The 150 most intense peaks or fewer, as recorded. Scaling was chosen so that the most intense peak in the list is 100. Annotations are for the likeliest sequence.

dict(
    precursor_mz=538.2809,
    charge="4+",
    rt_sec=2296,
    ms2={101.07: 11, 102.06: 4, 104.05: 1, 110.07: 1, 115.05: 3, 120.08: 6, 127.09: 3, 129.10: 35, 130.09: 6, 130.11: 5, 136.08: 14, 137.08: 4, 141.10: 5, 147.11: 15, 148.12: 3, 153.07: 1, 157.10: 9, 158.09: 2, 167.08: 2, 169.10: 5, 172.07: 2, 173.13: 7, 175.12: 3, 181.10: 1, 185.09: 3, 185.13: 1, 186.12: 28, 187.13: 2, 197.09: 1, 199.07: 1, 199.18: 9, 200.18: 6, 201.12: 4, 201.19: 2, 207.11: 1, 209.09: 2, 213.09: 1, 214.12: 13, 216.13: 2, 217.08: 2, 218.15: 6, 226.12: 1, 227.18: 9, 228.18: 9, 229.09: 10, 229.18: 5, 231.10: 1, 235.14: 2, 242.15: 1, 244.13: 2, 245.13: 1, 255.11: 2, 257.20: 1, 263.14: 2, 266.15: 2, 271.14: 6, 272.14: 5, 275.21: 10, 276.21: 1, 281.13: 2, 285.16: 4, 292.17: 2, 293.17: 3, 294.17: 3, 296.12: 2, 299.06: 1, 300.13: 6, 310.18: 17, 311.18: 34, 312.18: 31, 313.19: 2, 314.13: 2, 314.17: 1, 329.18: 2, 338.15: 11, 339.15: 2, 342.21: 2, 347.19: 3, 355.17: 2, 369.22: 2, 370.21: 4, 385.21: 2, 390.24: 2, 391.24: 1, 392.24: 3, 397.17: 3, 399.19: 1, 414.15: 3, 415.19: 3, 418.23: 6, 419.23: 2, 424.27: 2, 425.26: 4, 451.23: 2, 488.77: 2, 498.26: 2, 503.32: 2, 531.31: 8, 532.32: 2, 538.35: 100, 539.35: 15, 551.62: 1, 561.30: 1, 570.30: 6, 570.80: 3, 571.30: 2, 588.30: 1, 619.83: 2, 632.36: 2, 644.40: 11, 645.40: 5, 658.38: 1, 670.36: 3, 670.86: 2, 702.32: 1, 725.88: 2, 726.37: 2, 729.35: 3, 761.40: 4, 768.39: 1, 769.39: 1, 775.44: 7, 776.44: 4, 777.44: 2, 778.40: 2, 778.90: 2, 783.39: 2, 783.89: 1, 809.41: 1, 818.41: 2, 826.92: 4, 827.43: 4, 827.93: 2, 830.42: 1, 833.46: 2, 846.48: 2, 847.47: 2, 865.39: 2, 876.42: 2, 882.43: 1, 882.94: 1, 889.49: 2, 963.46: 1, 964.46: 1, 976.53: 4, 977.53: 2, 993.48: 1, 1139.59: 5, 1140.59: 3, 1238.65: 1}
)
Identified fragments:
101.07 → imm. Q
102.06 → imm. E
129.10 → y1-H2O
130.09 → y1-NH3
130.11 → y1-H2O 13C
136.08 → imm. Y
137.08 → imm. Y 13C
147.11 → y1
148.12 → y1 13C
186.12 → a2
187.13 → a2 13C
197.09 → b2-NH3
214.12 → b2
257.20 → y2-H2O
271.14 → b3
275.21 → y2
276.21 → y2 13C
285.16 → internal-GVQ
296.12 → internal-PSE-H2O
314.13 → internal-PSE
342.21 → a4
370.21 → b4
390.24 → y3
488.77 → y8²⁺
498.26 → b5
503.32 → y4
551.62 → y14³⁺
561.30 → y9-H2O²⁺
570.30 → y9²⁺
570.80 → y9²⁺ 13C
571.30 → y9²⁺ 13C2
619.83 → y10²⁺
632.36 → y5
670.36 → y11²⁺
670.86 → y11²⁺ 13C
725.88 → y12-H2O²⁺
726.37 → y12-NH3²⁺
761.40 → y6
769.39 → y13-H2O²⁺
778.40 → y13²⁺
778.90 → y13²⁺ 13C
818.41 → y14-NH3²⁺
826.92 → y14²⁺
827.43 → y14²⁺ 13C
827.93 → y14²⁺ 13C2
882.43 → y15-NH3²⁺
882.94 → y15-NH3²⁺ 13C
889.49 → y7
976.53 → y8
993.48 → b10-H2O
1139.59 → y9
1140.59 → y9 13C
1238.65 → y10
Proposed peptide: NVGVQPSETVYSKEELDKK (almost certain, 99%)
Modified residues: none
Calculated mass: 2149.0903 Da
Mass error: +2.0 ppm
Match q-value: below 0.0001
Measured neutral mass: 2149.094 Da
Order taken from the database: N1-V2, S7-E8

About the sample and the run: Sample from Drosophila melanogaster. Cleavage enzyme: trypsin. The spectra come from Q Exactive, and fragmentation was by HCD.